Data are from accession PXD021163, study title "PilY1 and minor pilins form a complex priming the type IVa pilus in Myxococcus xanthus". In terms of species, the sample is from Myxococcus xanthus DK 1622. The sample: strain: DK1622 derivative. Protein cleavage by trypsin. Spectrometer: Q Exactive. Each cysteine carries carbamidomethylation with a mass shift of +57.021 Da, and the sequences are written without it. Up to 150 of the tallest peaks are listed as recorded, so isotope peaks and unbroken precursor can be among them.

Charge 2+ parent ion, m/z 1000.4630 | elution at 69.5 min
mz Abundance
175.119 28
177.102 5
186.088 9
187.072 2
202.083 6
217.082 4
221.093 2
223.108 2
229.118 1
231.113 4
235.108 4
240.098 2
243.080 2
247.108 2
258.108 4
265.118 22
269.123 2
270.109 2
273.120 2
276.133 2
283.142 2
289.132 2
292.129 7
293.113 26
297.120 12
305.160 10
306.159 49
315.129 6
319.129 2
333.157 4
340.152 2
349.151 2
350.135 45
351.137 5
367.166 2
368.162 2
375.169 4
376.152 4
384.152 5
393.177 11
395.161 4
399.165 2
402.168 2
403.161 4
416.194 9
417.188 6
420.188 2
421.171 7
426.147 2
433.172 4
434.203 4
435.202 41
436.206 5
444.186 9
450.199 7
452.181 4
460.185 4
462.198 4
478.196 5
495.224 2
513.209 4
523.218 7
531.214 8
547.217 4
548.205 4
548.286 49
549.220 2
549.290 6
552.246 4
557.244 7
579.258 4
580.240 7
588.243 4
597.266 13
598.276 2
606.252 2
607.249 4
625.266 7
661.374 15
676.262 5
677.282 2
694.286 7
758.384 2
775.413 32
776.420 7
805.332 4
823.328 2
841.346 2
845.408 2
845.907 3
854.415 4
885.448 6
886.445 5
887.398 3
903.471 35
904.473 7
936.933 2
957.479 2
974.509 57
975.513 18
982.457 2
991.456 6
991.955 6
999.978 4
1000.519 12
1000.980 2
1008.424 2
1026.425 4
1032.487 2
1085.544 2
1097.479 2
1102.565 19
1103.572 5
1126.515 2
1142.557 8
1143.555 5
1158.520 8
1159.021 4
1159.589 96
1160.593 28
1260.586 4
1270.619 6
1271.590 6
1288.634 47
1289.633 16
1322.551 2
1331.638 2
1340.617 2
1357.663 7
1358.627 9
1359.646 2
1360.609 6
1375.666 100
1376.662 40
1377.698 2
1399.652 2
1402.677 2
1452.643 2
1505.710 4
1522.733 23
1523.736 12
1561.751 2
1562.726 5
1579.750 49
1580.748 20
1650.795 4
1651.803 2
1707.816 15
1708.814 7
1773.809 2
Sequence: YEGAGFSEGQAQNILEMR (99%)
Modifications: none | Formula: C85H130N24O30S | Calculated mass: 1998.9105 Da | Precursor mass error: +0.5 ppm | Bond coverage: 16 of 17 | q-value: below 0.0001 | Protein: DNA gyrase subunit A (gyrA, Q1DE91) | Protein positions: 476-493 | Residues the ladder does not order: Y1-E2
Fragment matches:
m/z 1375.666: y(12)
m/z 1159.589: y(10)
m/z 974.509: y(8)
m/z 1579.750: y(14)
m/z 306.159: y(2)
m/z 548.286: y(4)
m/z 1288.634: y(11)
m/z 350.135: b(3)
m/z 435.202: y(3)
m/z 1376.662: y(12) 13C
m/z 903.471: y(7)
m/z 775.413: y(6)
m/z 175.119: y(1)
m/z 1160.593: y(10) 13C
m/z 293.113: b(2)
m/z 1522.733: y(13)
m/z 265.118: a(2)
m/z 1580.748: y(14) 13C
m/z 1102.565: y(9)
m/z 975.513: y(8) 13C
m/z 1289.633: y(11) 13C
m/z 661.374: y(5)
m/z 1707.816: y(16)
m/z 597.266: a(6)
m/z 297.120: int. EGQ-H2O
m/z 1523.736: y(13) 13C
m/z 393.177: a(4)
m/z 186.088: int. GQ
m/z 1358.627: y(12)-NH3
m/z 1142.557: y(10)-NH3
m/z 421.171: b(4)
m/z 450.199: a(5)
m/z 694.286: b(7)-H2O
m/z 292.129: int. GFS
m/z 904.473: y(7) 13C
m/z 1708.814: y(16) 13C
m/z 1357.663: y(12)-H2O
m/z 625.266: b(6)
m/z 776.420: y(6) 13C
m/z 991.955: p-H2O(2+) 13C
m/z 315.129: int. EGQ
m/z 991.456: p-H2O(2+)
m/z 549.290: y(4) 13C
m/z 417.188: y(3)-H2O
m/z 1270.619: y(11)-H2O
m/z 1103.572: y(9) 13C
m/z 478.196: b(5)
m/z 1143.555: y(10)-NH3 13C
m/z 351.137: b(3) 13C
m/z 436.206: y(3) 13C
m/z 1562.726: y(14)-NH3
m/z 333.157: int. GAGF
m/z 1650.795: y(15)
m/z 460.185: b(5)-H2O
m/z 235.108: int. FS
m/z 607.249: b(6)-H2O
m/z 854.415: y(16)(2+)
m/z 1026.425: b(10)
m/z 217.082: int. SE
m/z 403.161: b(4)-H2O
m/z 258.108: int. EGA
m/z 1505.710: y(13)-NH3
m/z 845.907: y(16)-NH3(2+)
m/z 823.328: b(8)-H2O
m/z 1561.751: y(14)-H2O
m/z 1085.544: y(9)-NH3
m/z 240.098: int. EGA-H2O
m/z 187.072: int. EG
m/z 841.346: b(8)
m/z 957.479: y(8)-NH3
m/z 1651.803: y(15) 13C
m/z 1452.643: b(14)
m/z 758.384: y(6)-NH3
m/z 289.132: y(2)-NH3
m/z 276.133: int. AGF
m/z 845.408: y(16)-H2O(2+)